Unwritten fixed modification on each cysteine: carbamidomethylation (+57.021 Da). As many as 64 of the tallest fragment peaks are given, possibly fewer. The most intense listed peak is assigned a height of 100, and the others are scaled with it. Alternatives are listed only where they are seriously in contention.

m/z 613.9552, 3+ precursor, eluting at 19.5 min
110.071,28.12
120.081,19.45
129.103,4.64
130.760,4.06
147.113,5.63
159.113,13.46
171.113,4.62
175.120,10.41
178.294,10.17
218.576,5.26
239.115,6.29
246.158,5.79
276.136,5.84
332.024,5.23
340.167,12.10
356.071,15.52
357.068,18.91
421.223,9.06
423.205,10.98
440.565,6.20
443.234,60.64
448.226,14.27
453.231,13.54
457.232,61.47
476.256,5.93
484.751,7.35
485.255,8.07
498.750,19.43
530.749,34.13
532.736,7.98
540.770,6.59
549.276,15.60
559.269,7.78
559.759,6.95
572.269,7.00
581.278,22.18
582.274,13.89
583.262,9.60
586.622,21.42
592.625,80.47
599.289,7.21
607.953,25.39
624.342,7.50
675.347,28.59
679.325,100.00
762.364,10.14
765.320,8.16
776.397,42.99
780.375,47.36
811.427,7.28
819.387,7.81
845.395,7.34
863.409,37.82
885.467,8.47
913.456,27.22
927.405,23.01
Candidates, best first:
1. FERLETHM[Oxidation]TPEMFR | confident, 99%
Modifications: oxidation on M8 | Formula: C80H122N22O24S2 | Calculated mass: 1838.8444 Da | Precursor error: -0.3 ppm | Cleavages seen: 8 of 13 | Protein match: ATP-dependent RNA helicase A (DHX9, Q08211) | Position in protein: 782-795 | Protein's organism: Homo sapiens | Observed mass: 1838.844 Da | Residues the ladder does not order: F1-E5, M12-F13
Assigned peaks: imm. H at 110.07, imm. F at 120.08, y1 at 175.12, internal TH at 239.12, y5 2+ at 340.17, b7-H2O 2+ at 448.23, y3 at 453.23, b7 2+ at 457.23, b8 2+ at 530.75, y8 2+ at 532.74, b9-H2O 2+ at 572.27, b9 2+ at 581.28, y4 at 582.27, y9 2+ at 583.26, prec-CH4SO 3+ at 592.63, prec-H2O 3+ at 607.95, b5 at 675.35, y5 at 679.33, y6-H2O at 762.36, b6 at 776.40, y6 at 780.38, y7-CH4SO at 863.41, a7 at 885.47, b7 at 913.46, y7 at 927.41

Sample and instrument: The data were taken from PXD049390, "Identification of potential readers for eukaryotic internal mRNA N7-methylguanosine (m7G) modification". The sample comes from Homo sapiens. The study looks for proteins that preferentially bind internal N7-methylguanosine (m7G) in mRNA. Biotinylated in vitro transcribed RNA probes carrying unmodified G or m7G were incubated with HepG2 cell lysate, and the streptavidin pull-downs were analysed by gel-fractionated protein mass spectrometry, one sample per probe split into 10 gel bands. Experimental condition: strain: HepG2; material: cell lysate; extract: biotinylated RNA probe streptavidin pull-down; fraction: gel band 03. Enzymatic digestion was performed using trypsin. The measurements were made on Orbitrap Fusion Lumos.